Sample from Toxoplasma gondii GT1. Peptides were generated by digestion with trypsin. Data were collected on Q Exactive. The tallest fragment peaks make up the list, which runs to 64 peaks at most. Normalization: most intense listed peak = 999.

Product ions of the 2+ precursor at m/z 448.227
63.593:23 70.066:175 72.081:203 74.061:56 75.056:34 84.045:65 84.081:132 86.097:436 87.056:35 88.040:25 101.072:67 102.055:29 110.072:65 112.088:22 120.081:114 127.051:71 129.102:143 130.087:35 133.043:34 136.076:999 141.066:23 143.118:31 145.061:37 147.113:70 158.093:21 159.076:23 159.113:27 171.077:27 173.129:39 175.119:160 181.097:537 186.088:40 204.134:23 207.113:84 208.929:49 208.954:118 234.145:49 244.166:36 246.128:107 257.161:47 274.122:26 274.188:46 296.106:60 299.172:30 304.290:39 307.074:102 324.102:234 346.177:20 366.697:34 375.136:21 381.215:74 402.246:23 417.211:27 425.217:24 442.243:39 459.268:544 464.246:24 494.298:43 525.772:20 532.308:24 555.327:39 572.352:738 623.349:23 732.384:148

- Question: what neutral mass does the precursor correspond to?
  With 1.00728 as the proton mass, (m/z − 1.00728) × 2 = 894.439 Da.

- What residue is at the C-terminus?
  That is arginine (R).

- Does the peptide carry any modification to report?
  Yes, report carbamidomethylation on C2.

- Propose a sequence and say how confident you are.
  YC[Carbamidomethyl]IGQVR [high, 99%]

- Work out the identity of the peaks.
  - 136.076: immonium Y
- 572.352: y5
- 459.268: y4
- 86.097: immonium L/I
- 324.102: b2
- 72.081: immonium V
- 175.119: y1
- 732.384: y6
- 246.128: C[Carbamidomethyl]I-CO internal
- 101.072: immonium Q
- 84.045: immonium Q-NH3
- 296.106: a2
- 257.161: y2-NH3
- 274.188: y2
- 186.088: GQ internal
- 442.243: y4-NH3
- 555.327: y5-NH3
- 366.697: y6²⁺
- 133.043: immonium C(cam)
- 299.172: IGQ internal
- 274.122: C[Carbamidomethyl]I internal
- 402.246: y3
- 112.088: immonium R-NH3
- 158.093: y1-NH3